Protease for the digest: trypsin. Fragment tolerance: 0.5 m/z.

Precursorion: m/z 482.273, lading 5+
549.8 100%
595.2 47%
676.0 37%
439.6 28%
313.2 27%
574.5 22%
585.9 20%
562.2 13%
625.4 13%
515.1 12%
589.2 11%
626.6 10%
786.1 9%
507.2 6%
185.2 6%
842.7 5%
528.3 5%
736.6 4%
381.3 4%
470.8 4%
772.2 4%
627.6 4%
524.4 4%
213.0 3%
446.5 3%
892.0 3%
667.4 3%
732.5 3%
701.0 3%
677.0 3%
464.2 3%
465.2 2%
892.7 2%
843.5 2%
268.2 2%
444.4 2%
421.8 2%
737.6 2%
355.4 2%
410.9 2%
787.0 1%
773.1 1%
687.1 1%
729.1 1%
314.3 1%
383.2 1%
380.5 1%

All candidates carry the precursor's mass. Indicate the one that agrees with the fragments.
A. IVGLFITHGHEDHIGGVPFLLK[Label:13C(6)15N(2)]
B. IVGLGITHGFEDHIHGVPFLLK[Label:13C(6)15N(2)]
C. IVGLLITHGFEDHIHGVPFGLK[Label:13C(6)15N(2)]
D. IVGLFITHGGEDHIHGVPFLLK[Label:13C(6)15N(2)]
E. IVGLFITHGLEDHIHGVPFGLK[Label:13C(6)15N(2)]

It is A, IVGLFITHGHEDHIGGVPFLLK[Label:13C(6)15N(2)]. Matched fragment ions of the b and y series: 19 for A, 14 for B, 6 for C, 16 for D and 8 for E.

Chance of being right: 99%
Peak annotations: 595.2 -> b17^3+, 676.0 -> y18^3+, 313.2 -> y5^2+, 562.2 -> b16^3+, 625.4 -> y5, 589.2 -> y16^3+ or b17-H2O^3+, 185.2 -> a2, 842.7 -> b16^2+, 528.3 -> y4, 381.3 -> y3, 213.0 -> b2, 892.0 -> b17^2+, 732.5 -> y20^3+